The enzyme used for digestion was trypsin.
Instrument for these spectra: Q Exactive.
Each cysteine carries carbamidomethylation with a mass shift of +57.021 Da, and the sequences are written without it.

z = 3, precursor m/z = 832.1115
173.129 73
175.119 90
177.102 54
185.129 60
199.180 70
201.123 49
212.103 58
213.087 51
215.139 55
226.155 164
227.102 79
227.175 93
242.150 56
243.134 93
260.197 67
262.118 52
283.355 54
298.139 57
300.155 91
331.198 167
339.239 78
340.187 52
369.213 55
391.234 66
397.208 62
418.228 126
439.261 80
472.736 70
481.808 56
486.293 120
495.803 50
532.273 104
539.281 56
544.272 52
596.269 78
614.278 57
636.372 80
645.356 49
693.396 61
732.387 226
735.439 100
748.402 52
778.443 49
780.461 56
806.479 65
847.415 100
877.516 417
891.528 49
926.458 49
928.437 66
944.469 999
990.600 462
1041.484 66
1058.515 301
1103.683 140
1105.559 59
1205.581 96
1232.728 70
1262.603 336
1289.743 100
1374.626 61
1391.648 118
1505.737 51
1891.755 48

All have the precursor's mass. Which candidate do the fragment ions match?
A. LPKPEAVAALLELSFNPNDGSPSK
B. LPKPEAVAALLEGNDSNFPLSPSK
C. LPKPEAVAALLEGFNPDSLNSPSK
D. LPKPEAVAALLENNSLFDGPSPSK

Option C.

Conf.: 0.99
Identified fragments: internal SL-CO 173.129; internal AL 185.129; internal LL-CO 199.180; internal SL 201.123; internal NP 212.103; internal PD 213.087; internal LE-CO 215.139; internal PK 226.155; internal PE 227.102; internal LL 227.175; internal AVA 242.150; internal LE 243.134; internal FN 262.118; internal PEA 298.139; internal EAV 300.155; y3 331.198; b3 339.239; internal PEAV 397.208; y4 418.228; b9++ 439.261; y9++ 472.736; b10++ 495.803; y5 532.273; internal PEAVAA 539.281; internal PDSLNS 614.278; b6 636.372; y6 645.356; y7 732.387; b7 735.439; b8 806.479; y8 847.415; b9 877.516; y9-H2O 926.458; y9 944.469; b10 990.600; y10-NH3 1041.484; y10 1058.515; b11 1103.683; y11 1205.581; b12 1232.728; y12 1262.603; b13 1289.743; y13-NH3 1374.626; y13 1391.648